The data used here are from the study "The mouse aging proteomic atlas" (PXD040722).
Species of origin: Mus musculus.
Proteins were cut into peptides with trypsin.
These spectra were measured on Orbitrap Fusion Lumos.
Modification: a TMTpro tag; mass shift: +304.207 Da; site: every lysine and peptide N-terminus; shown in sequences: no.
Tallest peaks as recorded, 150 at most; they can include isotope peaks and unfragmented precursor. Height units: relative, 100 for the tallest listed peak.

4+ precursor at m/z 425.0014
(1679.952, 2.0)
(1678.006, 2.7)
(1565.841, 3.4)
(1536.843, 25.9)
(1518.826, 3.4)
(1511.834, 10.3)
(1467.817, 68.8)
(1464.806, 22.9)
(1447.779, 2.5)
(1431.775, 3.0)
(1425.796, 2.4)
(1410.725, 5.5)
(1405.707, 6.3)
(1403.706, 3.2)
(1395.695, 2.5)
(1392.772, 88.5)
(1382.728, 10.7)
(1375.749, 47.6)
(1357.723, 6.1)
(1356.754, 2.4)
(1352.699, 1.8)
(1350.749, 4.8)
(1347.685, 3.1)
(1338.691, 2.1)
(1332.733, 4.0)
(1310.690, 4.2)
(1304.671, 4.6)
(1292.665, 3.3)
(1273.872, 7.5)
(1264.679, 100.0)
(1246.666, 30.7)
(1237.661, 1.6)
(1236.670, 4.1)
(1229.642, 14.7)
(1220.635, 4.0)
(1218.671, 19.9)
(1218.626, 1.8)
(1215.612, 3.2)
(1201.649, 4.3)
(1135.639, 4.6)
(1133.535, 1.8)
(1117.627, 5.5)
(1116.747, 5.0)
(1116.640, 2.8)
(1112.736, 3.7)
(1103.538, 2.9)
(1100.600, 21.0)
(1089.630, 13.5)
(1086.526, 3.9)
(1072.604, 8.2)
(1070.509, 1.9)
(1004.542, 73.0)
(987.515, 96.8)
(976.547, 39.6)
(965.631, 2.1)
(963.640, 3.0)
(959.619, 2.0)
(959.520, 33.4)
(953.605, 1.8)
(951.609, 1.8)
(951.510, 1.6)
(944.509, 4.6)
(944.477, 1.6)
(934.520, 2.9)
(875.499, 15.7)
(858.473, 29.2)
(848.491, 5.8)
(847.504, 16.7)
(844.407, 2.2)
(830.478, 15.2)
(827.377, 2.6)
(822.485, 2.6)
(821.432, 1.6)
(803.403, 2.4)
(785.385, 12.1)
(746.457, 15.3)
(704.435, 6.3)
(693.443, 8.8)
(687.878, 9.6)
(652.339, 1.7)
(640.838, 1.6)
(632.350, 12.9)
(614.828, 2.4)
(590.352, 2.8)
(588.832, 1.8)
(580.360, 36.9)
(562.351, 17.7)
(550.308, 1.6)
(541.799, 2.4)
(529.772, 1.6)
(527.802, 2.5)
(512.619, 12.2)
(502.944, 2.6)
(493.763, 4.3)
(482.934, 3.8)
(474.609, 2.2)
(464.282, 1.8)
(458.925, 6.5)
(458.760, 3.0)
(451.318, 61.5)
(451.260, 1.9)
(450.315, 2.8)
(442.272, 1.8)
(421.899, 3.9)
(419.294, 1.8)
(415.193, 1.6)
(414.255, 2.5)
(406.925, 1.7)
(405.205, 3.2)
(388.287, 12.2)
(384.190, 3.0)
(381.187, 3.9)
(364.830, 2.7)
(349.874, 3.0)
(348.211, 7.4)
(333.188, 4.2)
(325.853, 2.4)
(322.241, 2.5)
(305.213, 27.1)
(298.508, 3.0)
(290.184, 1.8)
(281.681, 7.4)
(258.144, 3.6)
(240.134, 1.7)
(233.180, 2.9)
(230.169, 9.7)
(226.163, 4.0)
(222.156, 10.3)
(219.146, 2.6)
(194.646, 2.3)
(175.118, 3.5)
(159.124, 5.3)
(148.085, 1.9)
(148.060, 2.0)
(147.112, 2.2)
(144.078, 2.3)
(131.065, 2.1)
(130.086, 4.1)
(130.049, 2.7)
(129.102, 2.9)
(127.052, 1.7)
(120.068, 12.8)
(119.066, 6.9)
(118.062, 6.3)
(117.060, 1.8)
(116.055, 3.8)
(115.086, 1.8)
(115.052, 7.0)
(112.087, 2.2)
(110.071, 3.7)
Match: REREEIEK
Confidence: confident, 98%
Modifications: only the fixed ones | Chemical formula: C60[13C]14H127N17[15N]4O23 | Precursor error: +0.0 ppm | Species: Mus musculus | Precursor neutral mass: 1695.976 Da | Residues whose order the peaks leave open: none
Annotated peaks: Imm-R-NH3 = 112.087; y1 2+ = 226.163; y2-H2O 2+ = 281.681; whole tag = 305.213; int ERE = 415.193; y1 = 451.318; b6-H2O 2+ = 550.308; y2-H2O = 562.351; y2 = 580.360; b2 = 590.352; b7-H2O 2+ = 614.828; y3 = 693.443; b3 = 746.457; y4 = 822.485; a4 = 847.504; b4-NH3 = 858.473; b4 = 875.499; a5 = 976.547; b5-NH3 = 987.515; b5 = 1004.542; a6 = 1089.630; b6-NH3 = 1100.600; b6 = 1117.627; y7-H2O = 1218.671; b7-NH3 = 1229.642; y7 = 1236.670; b7 = 1246.666